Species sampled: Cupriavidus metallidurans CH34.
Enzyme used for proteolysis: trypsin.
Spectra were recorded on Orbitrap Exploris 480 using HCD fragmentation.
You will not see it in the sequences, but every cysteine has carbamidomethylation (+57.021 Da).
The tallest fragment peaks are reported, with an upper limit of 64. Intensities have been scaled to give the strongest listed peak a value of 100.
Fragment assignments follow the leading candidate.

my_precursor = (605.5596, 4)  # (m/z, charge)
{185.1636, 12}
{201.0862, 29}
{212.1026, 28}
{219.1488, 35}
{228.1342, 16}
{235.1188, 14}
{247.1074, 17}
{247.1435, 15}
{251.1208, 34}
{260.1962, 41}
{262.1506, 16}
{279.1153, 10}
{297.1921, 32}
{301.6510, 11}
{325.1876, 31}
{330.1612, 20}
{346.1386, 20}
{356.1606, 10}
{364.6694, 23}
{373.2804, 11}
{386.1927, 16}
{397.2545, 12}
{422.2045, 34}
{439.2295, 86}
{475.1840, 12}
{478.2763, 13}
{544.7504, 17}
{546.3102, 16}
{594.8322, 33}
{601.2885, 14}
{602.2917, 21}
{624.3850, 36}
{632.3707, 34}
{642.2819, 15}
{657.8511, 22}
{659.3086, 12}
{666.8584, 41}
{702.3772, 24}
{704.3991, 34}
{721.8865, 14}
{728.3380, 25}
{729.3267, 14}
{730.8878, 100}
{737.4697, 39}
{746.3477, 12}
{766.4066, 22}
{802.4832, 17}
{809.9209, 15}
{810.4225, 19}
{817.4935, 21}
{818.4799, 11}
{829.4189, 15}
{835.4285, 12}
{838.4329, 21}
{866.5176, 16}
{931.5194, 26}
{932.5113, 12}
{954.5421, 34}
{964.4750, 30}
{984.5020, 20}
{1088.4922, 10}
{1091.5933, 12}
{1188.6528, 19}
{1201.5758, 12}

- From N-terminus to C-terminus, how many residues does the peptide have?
  25 residues in total.

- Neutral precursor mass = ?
  Computed: 2418.209 Da. Method: (m/z − 1.00728) × 4.

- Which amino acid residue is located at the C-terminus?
  Lysine, written K.

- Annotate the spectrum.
  m/z 260.20: y2
m/z 373.28: y3
m/z 704.40: y6
m/z 817.49: y7
m/z 954.54: y8
m/z 1091.59: y9
m/z 546.31: y9 2+
m/z 1188.65: y10
m/z 594.83: y10 2+
m/z 666.86: y12 2+
m/z 702.38: y13 2+
m/z 730.89: y14 2+
m/z 766.41: y15 2+
m/z 809.92: y16 2+
m/z 838.43: y17 2+
m/z 657.85: y12-H2O 2+
m/z 721.89: y14-H2O 2+
m/z 829.42: y17-H2O 2+
m/z 212.10: internal PGG
m/z 228.13: internal GGI
m/z 325.19: internal PGGI
m/z 439.23: internal PGGIN
m/z 602.29: internal PGGINY
m/z 810.42: y16 2+ 13C

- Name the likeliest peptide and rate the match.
  * AAPGGINYGSAGAGSPHHLAMELLK [0.99]

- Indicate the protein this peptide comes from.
  Extra-cytoplasmic solute receptor protein (bug, Q1LDI3), residues 155 to 179.

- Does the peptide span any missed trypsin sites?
  Missed cleavages: none.

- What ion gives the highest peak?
  m/z 730.8878 = y14 2+; the last 14 residues (GAGSPHHLAMELLK), charge 2+.